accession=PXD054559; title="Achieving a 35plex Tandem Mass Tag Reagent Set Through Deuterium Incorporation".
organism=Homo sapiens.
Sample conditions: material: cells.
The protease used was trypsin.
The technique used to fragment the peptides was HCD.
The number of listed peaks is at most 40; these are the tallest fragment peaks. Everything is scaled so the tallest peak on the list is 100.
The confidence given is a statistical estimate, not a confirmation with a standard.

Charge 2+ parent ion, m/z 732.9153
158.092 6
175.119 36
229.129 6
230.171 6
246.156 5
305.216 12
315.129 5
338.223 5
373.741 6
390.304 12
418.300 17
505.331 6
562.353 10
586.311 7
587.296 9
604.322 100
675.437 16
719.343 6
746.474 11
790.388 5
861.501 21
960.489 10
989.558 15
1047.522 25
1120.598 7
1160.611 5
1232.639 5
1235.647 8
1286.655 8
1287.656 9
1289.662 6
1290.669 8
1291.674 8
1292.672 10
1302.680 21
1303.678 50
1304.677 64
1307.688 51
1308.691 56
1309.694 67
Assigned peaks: {"175.119": "y1 +R", "246.156": "y2 +A", "604.322": "y5 +QMV", "719.343": "y6 +D", "790.388": "y7 +A", "960.489": "y9 +GL", "1047.522": "y10 +S", "418.300": "b1 +(tmtpro)-L", "505.331": "b2 +S", "562.353": "b3 +G", "675.437": "b4 +L", "746.474": "b5 +A", "861.501": "b6 +D", "989.558": "b7 +Q", "1120.598": "b8 +M", "158.092": "y1-NH3", "229.129": "y2-NH3", "587.296": "y5-NH3", "390.304": "a1", "315.129": "internal ADQ", "305.216": "tag ion"}
Candidates, best first:
  (tmtpro)-LSGLADQMVAR - 99%
Formula: C56[13C]7H110N16[15N]2O19S
Error: +4.7 ppm
Matched intensity: 46%
Cleavages seen: 10 of 10
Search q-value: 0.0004
Protein match: CD2 antigen cytoplasmic tail-binding protein 2 (CD2BP2, O95400)
Location: 202-212
Taxon: Homo sapiens
Residues whose order the peaks leave open: none